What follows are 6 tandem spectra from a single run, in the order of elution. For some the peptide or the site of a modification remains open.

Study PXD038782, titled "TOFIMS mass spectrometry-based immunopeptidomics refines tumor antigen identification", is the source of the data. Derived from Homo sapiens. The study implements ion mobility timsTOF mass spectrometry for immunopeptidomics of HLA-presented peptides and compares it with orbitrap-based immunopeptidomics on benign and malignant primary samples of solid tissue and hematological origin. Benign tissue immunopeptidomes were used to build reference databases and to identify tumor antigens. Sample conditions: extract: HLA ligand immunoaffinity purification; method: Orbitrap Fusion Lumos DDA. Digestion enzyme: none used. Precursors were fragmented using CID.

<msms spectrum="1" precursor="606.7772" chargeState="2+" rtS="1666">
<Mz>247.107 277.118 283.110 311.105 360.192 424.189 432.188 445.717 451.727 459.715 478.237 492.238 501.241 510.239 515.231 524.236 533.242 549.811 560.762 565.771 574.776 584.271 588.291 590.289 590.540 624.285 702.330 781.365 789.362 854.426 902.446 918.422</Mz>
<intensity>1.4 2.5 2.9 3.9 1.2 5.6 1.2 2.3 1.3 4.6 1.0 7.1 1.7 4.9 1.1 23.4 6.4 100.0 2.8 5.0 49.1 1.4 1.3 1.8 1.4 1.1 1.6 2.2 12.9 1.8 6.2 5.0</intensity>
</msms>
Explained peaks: y3+ = 432.188, y4+ = 588.291, y5+ = 702.330, y6+ = 789.362, y7+ = 902.446, y7++ = 451.727, b2+ = 311.105, b3+ = 424.189, b6+ = 781.365, b7+ = 918.422, b7++ = 459.715, b8++ = 524.236, y2-H2O+ = 277.118, b2-CH4SO+ = 247.107, b3-CH4SO+ = 360.192, b7-CH4SO+ = 854.426, b8-H2O++ = 515.231, a2+ = 283.110, precursor-CH4SO++ = 574.776
Peptide: M[+15.9949]YISNRHEF
Match confidence: very high, 99%
Modifications: oxidation on M1
Formula: C53H77N15O16S
Calculated monoisotopic mass: 1211.5393 Da

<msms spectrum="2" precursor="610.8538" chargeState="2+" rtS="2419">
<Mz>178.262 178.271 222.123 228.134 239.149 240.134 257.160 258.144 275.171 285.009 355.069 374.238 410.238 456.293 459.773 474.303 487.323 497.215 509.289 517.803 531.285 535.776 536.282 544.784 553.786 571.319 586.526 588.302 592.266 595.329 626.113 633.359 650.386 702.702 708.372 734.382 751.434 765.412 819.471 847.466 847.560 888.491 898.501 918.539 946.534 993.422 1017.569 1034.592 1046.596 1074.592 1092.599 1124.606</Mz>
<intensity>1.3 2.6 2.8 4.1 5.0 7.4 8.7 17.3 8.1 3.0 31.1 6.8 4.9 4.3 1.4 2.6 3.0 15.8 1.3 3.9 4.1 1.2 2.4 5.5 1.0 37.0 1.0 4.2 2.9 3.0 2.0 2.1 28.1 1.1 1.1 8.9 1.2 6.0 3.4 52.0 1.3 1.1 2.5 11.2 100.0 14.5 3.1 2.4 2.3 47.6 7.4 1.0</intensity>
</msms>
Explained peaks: y2+ = 275.171, y3+ = 374.238, y4+ = 487.323, y5+ = 650.386, y6+ = 765.412, y8+ = 1034.592, y8++ = 517.803, b4+ = 456.293, b5+ = 571.319, b6+ = 734.382, b7+ = 847.466, b8+ = 946.534, b9+ = 1074.592, y2-H2O+ = 257.160, y2-NH3+ = 258.144, y5-NH3+ = 633.359, y8-NH3+ = 1017.569, y8-NH3++ = 509.289, a7+ = 819.471, a8+ = 918.539, a9+ = 1046.596, internal VQ = 228.134
Peptide: SVIRDYLVQK
Match confidence: very high, 99%
Modifications: none
Formula: C55H93N15O16
Calculated monoisotopic mass: 1219.6925 Da

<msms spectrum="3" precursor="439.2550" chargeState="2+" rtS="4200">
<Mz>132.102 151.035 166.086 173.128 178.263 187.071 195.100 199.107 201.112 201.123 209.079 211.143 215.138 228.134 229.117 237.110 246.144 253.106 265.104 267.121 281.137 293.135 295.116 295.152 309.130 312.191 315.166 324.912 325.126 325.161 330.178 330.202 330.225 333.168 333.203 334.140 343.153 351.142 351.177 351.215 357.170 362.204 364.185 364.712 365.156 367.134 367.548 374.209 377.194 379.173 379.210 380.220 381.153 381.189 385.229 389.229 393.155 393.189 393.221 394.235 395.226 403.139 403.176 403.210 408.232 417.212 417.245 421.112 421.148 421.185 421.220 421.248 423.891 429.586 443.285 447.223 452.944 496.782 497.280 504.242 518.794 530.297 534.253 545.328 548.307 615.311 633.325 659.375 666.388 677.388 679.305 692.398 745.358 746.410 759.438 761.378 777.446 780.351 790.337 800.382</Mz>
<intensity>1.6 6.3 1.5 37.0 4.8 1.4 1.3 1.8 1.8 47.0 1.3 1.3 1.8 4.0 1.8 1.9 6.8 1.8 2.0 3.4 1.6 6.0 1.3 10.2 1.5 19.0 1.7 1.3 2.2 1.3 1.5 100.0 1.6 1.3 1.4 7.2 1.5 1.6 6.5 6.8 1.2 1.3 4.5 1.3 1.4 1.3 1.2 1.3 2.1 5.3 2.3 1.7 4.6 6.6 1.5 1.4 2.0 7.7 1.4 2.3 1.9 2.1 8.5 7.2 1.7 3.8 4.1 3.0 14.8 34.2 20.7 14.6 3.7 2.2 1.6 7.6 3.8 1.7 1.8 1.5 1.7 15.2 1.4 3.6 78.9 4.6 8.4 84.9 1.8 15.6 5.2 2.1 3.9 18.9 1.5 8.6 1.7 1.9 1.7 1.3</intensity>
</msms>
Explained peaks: y1+ = 132.102, y3+ = 330.202, y4+ = 443.285, y6+ = 677.388, b2+ = 201.123, b3+ = 364.185, b5+ = 548.307, b7+ = 746.410, y2-H2O+ = 215.138, y3-H2O+ = 312.191, y6-H2O+ = 659.375, b4-H2O+ = 417.212, b5-H2O+ = 530.297, a2+ = 173.128, internal PT = 199.107, internal LP = 211.143
Peptide: TVYALPTI
Match confidence: moderate, 80%
Competing matches: anything else (very low, 20%)

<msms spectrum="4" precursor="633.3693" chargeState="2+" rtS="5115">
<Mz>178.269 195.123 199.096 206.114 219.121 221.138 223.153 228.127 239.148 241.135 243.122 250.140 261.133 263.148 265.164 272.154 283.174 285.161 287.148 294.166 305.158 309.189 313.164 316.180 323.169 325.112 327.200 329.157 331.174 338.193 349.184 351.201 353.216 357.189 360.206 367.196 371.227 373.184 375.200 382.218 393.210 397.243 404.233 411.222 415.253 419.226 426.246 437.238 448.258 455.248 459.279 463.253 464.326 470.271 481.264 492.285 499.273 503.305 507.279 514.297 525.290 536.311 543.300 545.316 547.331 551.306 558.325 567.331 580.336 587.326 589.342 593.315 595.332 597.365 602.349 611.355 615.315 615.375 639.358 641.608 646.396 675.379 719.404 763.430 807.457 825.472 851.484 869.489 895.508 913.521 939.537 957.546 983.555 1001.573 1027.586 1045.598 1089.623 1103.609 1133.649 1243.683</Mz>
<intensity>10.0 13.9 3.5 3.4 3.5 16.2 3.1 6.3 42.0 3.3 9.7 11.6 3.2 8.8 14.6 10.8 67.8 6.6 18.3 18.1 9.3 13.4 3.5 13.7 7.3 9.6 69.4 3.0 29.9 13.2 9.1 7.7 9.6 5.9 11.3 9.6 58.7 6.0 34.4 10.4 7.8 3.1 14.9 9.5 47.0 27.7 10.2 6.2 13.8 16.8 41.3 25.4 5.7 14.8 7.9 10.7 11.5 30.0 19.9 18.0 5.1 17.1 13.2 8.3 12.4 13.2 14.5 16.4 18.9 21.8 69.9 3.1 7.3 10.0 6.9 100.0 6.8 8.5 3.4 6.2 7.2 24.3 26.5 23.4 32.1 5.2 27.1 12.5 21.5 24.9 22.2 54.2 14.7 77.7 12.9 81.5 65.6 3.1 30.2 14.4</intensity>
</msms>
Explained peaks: no ion series assigned
Peptide: not identified

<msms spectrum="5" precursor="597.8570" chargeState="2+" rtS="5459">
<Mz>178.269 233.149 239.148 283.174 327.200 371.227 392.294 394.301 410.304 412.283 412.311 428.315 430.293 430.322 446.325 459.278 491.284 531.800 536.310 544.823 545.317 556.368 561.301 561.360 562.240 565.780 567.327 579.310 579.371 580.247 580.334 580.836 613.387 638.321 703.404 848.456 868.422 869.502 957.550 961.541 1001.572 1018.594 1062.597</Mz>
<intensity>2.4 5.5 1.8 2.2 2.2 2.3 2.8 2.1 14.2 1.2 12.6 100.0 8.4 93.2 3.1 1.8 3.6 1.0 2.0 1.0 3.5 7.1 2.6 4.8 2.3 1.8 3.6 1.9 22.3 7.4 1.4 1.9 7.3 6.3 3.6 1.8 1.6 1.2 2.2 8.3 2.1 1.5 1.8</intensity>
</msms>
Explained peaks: no ion series assigned
Peptide: unknown

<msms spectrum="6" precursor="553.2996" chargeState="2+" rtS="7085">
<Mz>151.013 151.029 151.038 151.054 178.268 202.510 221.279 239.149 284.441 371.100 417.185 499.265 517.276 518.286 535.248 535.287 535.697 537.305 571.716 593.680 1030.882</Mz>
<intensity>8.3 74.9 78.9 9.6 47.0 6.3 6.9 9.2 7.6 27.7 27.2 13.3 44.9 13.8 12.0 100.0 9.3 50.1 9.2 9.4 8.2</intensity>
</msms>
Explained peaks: no ion series assigned
Peptide: unknown